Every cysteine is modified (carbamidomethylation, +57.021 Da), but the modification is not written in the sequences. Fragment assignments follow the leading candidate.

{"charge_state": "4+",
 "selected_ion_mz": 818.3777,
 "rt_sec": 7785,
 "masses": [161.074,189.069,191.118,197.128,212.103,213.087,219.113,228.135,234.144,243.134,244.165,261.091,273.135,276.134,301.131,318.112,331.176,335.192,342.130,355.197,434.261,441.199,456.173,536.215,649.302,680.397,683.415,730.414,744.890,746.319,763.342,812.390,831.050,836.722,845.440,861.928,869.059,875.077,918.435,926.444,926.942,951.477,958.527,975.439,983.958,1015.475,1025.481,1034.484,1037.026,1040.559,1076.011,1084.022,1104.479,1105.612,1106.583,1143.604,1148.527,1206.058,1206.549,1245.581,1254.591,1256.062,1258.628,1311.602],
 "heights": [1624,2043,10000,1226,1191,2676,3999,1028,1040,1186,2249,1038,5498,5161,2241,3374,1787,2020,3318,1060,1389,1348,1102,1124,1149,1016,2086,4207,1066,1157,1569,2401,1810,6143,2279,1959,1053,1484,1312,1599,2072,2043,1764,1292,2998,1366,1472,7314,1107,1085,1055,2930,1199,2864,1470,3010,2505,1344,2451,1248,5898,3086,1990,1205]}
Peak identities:
ion	m/z
a2	191.118
y18^2	1034.484
y22^3	836.722
y22^2	1254.591
b3	276.134
b2	219.113
internal-GME	318.112
internal-PDE	342.130
y10	1143.604
y17^2	983.958
y19^2	1084.022
internal-PD	213.087
y20^2	1148.527
y14^2	812.390
y16^2+i	926.942
internal-GM	189.069
y3	335.192
y11	1258.628
y15^2	861.928
internal-GM-28	161.074
y16^2	926.444
b7	763.342
y18-18^2	1025.481
y4	434.261
internal-PDEV	441.199
y21^2	1206.058
y22-18^2	1245.581
y23^2	1311.602
b10	1104.479
internal-NP	212.103
internal-EL	243.134
b7-17	746.319
b6	649.302
b5	536.215
internal-NPDE	456.173
y2	234.144
internal-ME	261.091
internal-LN	228.135
y6	680.397
ID: AFGMELNPDEVTDEVNNHN[+0.9840]GDKYFVVTSK
Posterior probability: 95%
Molecular formula: C142H212N36O51S | Error: -0.2 ppm | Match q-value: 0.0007 | Protein: Uncharacterized protein aq_1776 (aq_1776, O67652) | Taxon: Aquifex aeolicus | Stretches of unproven order: A1-F2, M4-E5, N16-H18, G20-Y23, F24-V25, S28-K29

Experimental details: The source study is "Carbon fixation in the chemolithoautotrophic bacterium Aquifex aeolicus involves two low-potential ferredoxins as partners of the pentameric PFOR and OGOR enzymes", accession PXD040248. Organism of origin: Aquifex aeolicus. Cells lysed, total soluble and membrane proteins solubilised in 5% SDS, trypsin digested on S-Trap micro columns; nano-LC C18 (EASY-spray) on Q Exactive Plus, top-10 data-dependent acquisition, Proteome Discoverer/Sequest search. The enzyme used for digestion was trypsin. The spectra were recorded with HCD fragmentation.